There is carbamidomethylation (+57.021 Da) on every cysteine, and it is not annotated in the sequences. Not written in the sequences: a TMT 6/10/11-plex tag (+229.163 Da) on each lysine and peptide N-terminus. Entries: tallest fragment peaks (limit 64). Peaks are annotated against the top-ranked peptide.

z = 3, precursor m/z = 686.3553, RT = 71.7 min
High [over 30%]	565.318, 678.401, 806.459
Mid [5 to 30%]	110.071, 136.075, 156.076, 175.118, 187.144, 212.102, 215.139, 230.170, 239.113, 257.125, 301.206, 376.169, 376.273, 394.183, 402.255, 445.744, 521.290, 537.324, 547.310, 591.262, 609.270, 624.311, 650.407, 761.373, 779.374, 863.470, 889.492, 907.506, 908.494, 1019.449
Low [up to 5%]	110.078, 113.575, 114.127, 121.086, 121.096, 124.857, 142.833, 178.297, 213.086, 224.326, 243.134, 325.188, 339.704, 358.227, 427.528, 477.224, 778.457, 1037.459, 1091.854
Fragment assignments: 156.076 = y1+ +H; 257.125 = y2+ +T; 394.183 = y3+ +H; 609.270 = y5+ +NT; 779.374 = y7+ +GI; 1037.459 = y9+ +EE; 301.206 = b1+ +A; 402.255 = b2+ +T; 565.318 = b3+ +Y; 678.401 = b4+ +I; 806.459 = b5+ +Q; 907.506 = b6+ +T; 239.113 = y2-H2O+; 376.169 = y3-H2O+; 477.224 = y4-H2O+; 591.262 = y5-H2O+; 761.373 = y7-H2O+; 1019.449 = y9-H2O+; 547.310 = b3-H2O+; 889.492 = b6-H2O+; 537.324 = a3+; 650.407 = a4+; 187.144 = internal-TI-CO; 215.139 = internal-TI; 243.134 = internal-IE; 110.071 = imm H; 136.075 = imm Y; 230.170 = cleaved tag
Best match: ATYIQTIEEGINTHTH, probability 99%
Modified residues: only the fixed ones
Formula: C87[13C]4H142N23[15N]O30
Monoisotopic mass: 2056.0428 Da
Mass error: +0.6 ppm
Share of listed intensity explained: 81%
Backbone bonds with an ion: 12 of 15
Specificity: one end was not made by the enzyme
Order not fixed by the main ion series: G10-I11, N12-T13

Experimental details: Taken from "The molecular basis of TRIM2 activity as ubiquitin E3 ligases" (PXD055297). Organisms in this study: Homo sapiens and Mus musculus. Recorded for this sample: method: TMT isobaric labelling, high pH reversed-phase fractionation, nanoLC-MS/MS DDA; fraction: fraction 10. The peptides result from digestion with trypsin. These are HCD spectra.